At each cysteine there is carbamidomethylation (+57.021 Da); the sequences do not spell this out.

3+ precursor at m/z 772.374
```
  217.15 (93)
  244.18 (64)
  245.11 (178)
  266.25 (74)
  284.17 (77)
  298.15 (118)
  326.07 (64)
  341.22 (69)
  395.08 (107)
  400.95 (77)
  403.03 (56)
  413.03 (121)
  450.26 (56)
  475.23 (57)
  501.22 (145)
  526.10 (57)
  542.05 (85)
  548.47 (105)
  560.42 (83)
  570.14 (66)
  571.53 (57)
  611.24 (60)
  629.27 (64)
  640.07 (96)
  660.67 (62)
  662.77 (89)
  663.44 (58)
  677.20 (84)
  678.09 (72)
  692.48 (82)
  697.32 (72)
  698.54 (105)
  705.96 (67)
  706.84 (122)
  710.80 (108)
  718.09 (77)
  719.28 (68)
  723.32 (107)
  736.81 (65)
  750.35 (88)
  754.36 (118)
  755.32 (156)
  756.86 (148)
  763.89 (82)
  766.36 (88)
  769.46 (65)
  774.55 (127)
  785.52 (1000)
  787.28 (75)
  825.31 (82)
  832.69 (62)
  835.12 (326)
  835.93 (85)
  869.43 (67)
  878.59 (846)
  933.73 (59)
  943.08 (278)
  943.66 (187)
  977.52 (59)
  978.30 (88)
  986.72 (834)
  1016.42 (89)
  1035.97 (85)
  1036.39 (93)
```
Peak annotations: y14 2+ at 785.52, y16 2+ at 878.59, y18 2+ at 986.72, y15 2+ at 835.12, y17 2+ at 943.08, b2 at 245.11, y13 2+ at 756.86, a2 at 217.15, y19 2+ at 1036.39, b19 2+ at 1016.42, y11 2+ at 662.77, b5 at 560.42, y2 at 284.17, y6 at 787.28, y2-H2O at 266.25, y6-H2O at 769.46, b3-H2O at 326.07
Proposed peptide: EDVSESVGTSGQRPVFCPVHK
Confidence: 0.99
Modified residues: only the fixed ones
Calculated monoisotopic mass: 2314.1012 Da
Backbone bonds with an ion: 10 of 20
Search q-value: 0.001
Organism: Mus musculus
Precursor neutral mass: 2314.100 Da

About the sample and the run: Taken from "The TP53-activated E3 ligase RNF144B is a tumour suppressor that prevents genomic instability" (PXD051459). Organism: Mus musculus. The digest was prepared with trypsin. MS2 spectra: HCD, acquired on Orbitrap Eclipse. Fragment masses are of low resolution, good to about 0.5 m/z.